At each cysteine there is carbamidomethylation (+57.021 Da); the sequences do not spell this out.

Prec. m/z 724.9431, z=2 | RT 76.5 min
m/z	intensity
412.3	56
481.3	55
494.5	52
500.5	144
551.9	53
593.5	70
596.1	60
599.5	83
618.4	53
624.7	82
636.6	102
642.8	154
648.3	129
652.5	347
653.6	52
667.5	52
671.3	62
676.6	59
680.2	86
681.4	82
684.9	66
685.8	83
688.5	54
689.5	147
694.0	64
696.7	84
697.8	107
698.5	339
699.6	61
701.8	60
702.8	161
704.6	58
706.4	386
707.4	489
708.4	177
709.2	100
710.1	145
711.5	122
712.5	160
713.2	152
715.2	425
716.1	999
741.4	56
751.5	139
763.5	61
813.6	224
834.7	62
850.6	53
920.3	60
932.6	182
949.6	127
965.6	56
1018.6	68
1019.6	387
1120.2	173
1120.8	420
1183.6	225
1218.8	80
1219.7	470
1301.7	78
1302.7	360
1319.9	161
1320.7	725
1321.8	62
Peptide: K[Label:13C(6)]TVTSLDVVYALK[Label:13C(6)]
Match confidence: weak, 50%
Precursor neutral mass: 1447.872 Da
Fragment ions:
500.5 y4
599.5 y5 +V
698.5 y6 +V
813.6 y7 +D
636.6 b6
751.5 b7 +D
850.6 b8 +V
949.6 b9 +V
1183.6 b11 +YA
618.4 b6-18
932.6 b9-17
716.1 p-18^2
699.6 y6 iso1

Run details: Sampled organism(s): Saccharomyces cerevisiae. Sample conditions: run type: fraction series; material: mother cells; time: one synchronized cell cycle from virgin G1 cells; fraction: 22. The proteins were cleaved with trypsin. Mass spectrometer used: LTQ Orbitrap. The fragment scans are low resolution (about ±0.5 m/z).